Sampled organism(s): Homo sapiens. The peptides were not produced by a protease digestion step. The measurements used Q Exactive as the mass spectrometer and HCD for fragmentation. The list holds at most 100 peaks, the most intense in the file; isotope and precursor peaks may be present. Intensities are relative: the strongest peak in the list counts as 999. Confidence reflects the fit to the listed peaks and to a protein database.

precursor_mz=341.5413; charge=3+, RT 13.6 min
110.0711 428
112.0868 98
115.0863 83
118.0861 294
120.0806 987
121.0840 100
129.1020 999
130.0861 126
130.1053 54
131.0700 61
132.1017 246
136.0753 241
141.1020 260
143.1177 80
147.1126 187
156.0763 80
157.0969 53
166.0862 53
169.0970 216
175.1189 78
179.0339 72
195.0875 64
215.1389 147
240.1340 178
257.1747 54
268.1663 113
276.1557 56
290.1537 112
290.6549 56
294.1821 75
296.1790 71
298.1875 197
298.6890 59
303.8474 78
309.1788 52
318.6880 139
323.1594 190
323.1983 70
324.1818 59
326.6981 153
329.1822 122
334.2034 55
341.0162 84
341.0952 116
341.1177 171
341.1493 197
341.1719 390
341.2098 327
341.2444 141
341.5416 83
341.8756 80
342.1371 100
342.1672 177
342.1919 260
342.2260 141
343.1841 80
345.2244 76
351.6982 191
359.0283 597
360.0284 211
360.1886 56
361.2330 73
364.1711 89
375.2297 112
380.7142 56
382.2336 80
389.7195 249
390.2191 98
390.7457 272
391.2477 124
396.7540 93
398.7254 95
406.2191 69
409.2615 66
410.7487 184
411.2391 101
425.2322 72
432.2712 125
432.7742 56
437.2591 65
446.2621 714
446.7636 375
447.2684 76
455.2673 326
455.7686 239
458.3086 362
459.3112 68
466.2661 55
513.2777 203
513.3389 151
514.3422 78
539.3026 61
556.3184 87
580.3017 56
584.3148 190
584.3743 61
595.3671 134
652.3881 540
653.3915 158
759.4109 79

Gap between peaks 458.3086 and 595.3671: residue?
The step is 137.0585; histidine (H) has residue mass 137.0589 and matches it.

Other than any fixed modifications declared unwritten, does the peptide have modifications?
None to report.

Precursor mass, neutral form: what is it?
1021.602 Da = 3 × (m/z − 1.00728).

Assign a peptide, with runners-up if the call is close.
IEKGHGIRL (high)

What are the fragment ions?
y1+ = 132.1017, y4+ = 458.3086, y5+ = 595.3671, y5++ = 298.1875, y6+ = 652.3881, y6++ = 326.6981, y7++ = 390.7457, y8++ = 455.2673, y8+++ = 303.8474, b8++ = 446.2621, y7-NH3++ = 382.2336, b8-H2O++ = 437.2591, a2+ = 215.1389, precursor+++ = 341.5416, Imm-H = 110.0711, Imm-R-NH3 = 112.0868, y5++ M+1 = 298.6890, precursor+++ M+1 = 341.8756, y7++ M+1 = 391.2477, b8++ M+1 = 446.7636, b8++ M+2 = 447.2684, y8++ M+1 = 455.7686, y4+ M+1 = 459.3112, y6+ M+1 = 653.3915